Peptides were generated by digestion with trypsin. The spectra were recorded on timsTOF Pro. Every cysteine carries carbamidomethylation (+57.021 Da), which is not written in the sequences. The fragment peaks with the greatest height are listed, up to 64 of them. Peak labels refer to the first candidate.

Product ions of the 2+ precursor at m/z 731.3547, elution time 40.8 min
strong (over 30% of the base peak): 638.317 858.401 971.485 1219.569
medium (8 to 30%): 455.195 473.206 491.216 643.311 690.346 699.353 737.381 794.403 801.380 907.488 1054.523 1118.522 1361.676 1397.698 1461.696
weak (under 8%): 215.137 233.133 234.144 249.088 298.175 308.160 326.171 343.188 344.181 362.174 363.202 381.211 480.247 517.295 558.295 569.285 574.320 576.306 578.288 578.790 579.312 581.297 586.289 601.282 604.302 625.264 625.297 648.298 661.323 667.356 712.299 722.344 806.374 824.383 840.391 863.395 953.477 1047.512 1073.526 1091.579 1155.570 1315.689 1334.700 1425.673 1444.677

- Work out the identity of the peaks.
    234.144 y2
  480.247 y4
  581.297 y5
  638.317 y6
  801.380 y7
  858.401 y8
  971.485 y9
  1118.522 y10
  1219.569 y11
  344.181 b3
  491.216 b4
  604.302 b5
  661.323 b6
  824.383 b7
  517.295 y5-CH4SO
  574.320 y6-CH4SO
  737.381 y7-CH4SO
  794.403 y8-CH4SO
  840.391 y8-H2O
  907.488 y9-CH4SO
  953.477 y9-H2O
  1054.523 y10-CH4SO
  1155.570 y11-CH4SO
  601.282 y11-H2O++
  326.171 b3-H2O
  473.206 b4-H2O
  586.289 b5-H2O
  643.311 b6-H2O
  806.374 b7-H2O
  863.395 b8-H2O
  215.137 a2
  576.306 a5
  699.353 precursor-CH4SO++
  722.344 precursor-H2O++
  1461.696 precursor
  249.088 internal TM[+15.9949]
  362.174 internal LTM[+15.9949]

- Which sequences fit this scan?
  1. ELTM[+15.9949]LGYGTM[+15.9949]VSK - near certain

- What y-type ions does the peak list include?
  y2, y4, y5, y6, y7, y8, y9, y10 and y11.